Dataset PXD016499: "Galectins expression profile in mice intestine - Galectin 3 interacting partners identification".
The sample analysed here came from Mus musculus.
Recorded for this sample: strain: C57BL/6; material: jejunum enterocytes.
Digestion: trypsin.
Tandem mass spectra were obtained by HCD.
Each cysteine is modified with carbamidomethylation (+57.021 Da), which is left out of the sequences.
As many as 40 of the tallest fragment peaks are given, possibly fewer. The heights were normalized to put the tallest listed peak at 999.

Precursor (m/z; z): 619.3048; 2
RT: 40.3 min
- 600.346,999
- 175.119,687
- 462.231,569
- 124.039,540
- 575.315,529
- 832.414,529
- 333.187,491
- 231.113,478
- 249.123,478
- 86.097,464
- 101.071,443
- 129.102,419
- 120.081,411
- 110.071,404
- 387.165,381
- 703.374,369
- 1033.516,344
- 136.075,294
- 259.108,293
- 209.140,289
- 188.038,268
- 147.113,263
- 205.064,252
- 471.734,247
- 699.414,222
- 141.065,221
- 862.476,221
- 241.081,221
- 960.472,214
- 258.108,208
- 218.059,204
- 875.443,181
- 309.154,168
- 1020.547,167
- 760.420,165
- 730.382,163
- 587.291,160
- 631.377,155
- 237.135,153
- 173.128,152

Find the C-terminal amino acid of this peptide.
R (arginine).

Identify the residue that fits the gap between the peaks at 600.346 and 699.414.
Taking the difference yields 99.068, in agreement with valine (V), residue mass 99.068.

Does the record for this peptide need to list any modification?
No modification to report.

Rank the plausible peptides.
GCGTYVPLSQR (prob. 99%)

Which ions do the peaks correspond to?
86.097 is immonium L/I | 101.071 is immonium Q | 136.075 is immonium Y | 175.119 is y1 | 218.059 is b2 | 600.346 is y5 | 699.414 is y6 | 862.476 is y7 | 1020.547 is y9
Probably mixed in: GM(ox)GTDEETLIR [z=2] - 205.064 is b2 | 631.377 is y5 | 760.420 is y6 | 875.443 is y7 | 1033.516 is y9